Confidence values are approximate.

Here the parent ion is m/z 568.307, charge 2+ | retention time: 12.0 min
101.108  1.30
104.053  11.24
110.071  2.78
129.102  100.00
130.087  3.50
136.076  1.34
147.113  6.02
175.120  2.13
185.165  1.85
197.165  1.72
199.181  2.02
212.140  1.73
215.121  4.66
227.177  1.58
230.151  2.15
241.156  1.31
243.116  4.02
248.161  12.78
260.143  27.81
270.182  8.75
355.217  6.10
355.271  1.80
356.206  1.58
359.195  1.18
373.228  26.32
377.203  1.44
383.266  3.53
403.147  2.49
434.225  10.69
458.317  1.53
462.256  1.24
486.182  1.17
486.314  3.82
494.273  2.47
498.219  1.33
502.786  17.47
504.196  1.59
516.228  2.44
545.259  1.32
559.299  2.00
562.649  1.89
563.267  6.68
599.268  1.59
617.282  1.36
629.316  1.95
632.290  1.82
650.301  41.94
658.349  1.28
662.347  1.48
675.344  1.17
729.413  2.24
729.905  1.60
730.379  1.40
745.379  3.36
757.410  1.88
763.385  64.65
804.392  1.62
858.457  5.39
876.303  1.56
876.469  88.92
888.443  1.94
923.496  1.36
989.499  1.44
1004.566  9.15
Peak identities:
ion	m/z
imm K	101.108
imm M	104.053
y1-H2O	129.102
y1-NH3	130.087
y1	147.113
internal II-CO	199.181
internal II	227.177
y2-H2O	230.151
b2-NH3	243.116
y2	248.161
b2	260.143
b3-H2O	355.217
internal KII	355.271
y3-H2O	359.195
b3	373.228
y3	377.203
internal SEGE	403.147
y4	434.225
a4	458.317
b4	486.314
y9-NH3²⁺	494.273
y9²⁺	502.786
y5-H2O	545.259
parent-H2O²⁺	559.299
y5	563.267
y6-H2O	632.290
y6	650.301
y7-H2O	745.379
y7	763.385
y8-H2O	858.457
y8	876.469
b8	888.443
b9	989.499
y9	1004.566
Proposed peptide: MKIISEGETK (confidence 99%)
Calculated mass: 1134.5955 Da
Share of listed intensity explained: 89%
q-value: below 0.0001
Source protein: tRNA (guanine(26)-N(2))-dimethyltransferase (trm1, P0CW65)
Protein's organism: Methanococcus maripaludis
Measured neutral mass: 1134.599 Da
Order not fixed by the main ion series: none

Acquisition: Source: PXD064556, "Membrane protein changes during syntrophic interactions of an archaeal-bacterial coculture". Species listed for the study: Nitratidesulfovibrio vulgaris str. Hildenborough and Methanococcus maripaludis S2. Sample details: treatment: monoculture; material: whole cells; medium: CCMA medium, anaerobic, 37 °C; time: stationary phase. Enzyme: trypsin. Setup: Orbitrap Exploris 480, HCD.